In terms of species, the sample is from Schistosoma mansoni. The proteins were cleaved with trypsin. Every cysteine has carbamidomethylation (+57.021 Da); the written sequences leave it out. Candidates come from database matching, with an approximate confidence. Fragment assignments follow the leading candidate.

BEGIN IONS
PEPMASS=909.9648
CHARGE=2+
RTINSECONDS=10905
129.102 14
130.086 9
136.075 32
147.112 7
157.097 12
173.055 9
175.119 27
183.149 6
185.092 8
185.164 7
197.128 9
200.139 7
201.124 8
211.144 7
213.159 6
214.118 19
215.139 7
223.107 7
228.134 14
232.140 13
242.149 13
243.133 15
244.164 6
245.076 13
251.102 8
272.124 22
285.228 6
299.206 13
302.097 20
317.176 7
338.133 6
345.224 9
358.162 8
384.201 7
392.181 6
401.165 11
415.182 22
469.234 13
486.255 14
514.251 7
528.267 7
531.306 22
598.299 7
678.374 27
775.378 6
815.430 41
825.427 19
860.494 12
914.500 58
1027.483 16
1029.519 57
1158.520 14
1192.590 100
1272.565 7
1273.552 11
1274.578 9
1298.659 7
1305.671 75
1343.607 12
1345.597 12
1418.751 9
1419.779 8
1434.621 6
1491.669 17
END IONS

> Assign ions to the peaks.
[(129.10, "a2+"), (136.08, "immonium Y"), (157.10, "b2+"), (173.06, "internal GD"), (175.12, "y1+"), (215.14, "internal EL-CO"), (232.14, "y2+"), (243.13, "internal EL"), (245.08, "internal DE"), (272.12, "b3+"), (302.10, "internal GDE"), (345.22, "y3+"), (358.16, "internal DEL"), (384.20, "internal VHF"), (392.18, "internal LYD"), (401.17, "b4+"), (415.18, "internal GDEL"), (486.26, "a5+"), (514.25, "b5+"), (531.31, "y4+"), (678.37, "y5+"), (815.43, "y6+"), (914.50, "y7+"), (1029.52, "y8+"), (1192.59, "y9+"), (1305.67, "y10+"), (1418.75, "y11+")]

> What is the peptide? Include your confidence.
  VGDELLYDVHFWIGR, probability 0.99

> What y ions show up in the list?
y1, y2, y3, y4, y5, y6, y7, y8, y9, y10 and y11.

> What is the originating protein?
Putative gelsolin (A0A5K4E9E9), residues 85 to 99 (shared; other genes: 1).

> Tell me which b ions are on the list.
b2, b3, b4 and b5.